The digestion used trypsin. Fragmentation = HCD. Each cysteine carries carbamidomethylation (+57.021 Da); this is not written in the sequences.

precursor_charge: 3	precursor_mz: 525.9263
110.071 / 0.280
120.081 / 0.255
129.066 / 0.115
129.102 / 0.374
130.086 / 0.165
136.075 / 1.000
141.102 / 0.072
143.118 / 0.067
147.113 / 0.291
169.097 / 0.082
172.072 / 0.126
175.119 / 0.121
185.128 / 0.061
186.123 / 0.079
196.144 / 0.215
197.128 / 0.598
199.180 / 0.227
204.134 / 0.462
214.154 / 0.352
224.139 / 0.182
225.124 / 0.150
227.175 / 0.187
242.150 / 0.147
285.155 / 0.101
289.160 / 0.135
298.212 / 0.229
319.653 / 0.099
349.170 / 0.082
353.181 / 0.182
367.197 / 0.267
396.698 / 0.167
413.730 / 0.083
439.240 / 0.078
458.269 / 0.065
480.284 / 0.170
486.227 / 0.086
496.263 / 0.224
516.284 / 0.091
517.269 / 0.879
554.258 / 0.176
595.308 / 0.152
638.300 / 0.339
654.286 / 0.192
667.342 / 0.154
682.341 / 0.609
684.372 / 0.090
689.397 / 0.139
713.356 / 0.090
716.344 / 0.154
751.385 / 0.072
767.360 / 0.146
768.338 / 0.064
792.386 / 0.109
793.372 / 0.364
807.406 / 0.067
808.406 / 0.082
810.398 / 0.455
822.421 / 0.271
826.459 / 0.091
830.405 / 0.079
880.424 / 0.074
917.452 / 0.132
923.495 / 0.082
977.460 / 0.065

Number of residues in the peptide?
14 residues.

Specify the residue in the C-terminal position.
Lysine (K)

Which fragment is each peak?
147.113 (y1); 349.170 (y3); 486.227 (y4); 713.356 (y6); 917.452 (y8); 439.240 (b4); 496.263 (b5); 716.344 (b7); 977.460 (b9); 129.102 (y1-H2O); 130.086 (y1-NH3); 110.071 (H immonium); 120.081 (F immonium); 136.075 (Y immonium)

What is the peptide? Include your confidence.
1. RGPQGYGFNLHSDK (prob. 99%)

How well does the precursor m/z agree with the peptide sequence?
The expected m/z is 525.9269, making the error -1.2 ppm.

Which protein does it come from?
Na(+)/H(+) exchange regulatory cofactor NHE-RF2 (Nherf2, Q9JHL1, Mus musculus), residues 156 to 169.

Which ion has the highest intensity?
mz=136.075; ion=Y immonium; description=the immonium ion of tyrosine